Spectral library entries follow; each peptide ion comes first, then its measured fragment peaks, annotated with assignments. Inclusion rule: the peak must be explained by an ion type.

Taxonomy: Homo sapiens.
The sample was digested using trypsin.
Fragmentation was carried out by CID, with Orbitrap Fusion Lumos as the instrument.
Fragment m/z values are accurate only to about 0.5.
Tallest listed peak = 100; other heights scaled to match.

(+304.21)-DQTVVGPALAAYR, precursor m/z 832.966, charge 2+
420.24	59	b1
548.42	16	b2
593.36	28	y5
649.39	24	b3
730.54	16	b4-H2O
748.47	60	b4
818.54	68	y8
819.47	25	y8 iso1
824.08	30	precursor-H2O++
847.53	42	b5
904.46	26	b6
917.58	55	y9
918.52	27	y9 iso1
1016.61	21	y10
1017.52	15	y10 iso1
1117.71	22	y11
1185.76	21	b9
1228.70	30	y12-NH3
1245.80	100	y12
1246.81	32	y12 iso1
Estimated confidence: near certain

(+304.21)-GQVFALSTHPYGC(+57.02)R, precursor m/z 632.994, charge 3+
404.29	30	b5++
490.41	10	b2
545.80	10	y9++
589.45	33	b3
590.52	14	b3 iso1
614.42	15	b9-H2O++
623.41	13	b9++
627.41	20	precursor-H2O+++
652.36	100	y5
736.51	12	b4
789.41	23	y6
807.56	31	b5
808.61	16	b5 iso1
890.47	12	y7
920.65	13	b6
977.53	17	y8
1090.69	18	b8-H2O or y9
1091.69	19	b8-NH3
1108.76	16	b8
Estimated confidence: near certain

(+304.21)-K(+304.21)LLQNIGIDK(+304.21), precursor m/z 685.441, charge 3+
451.41	100	y1
566.53	45	y2
603.61	50	b5++
736.48	79	y4
737.40	39	y4 iso1
745.11	24	b8++
802.92	27	b9++
Estimated confidence: near certain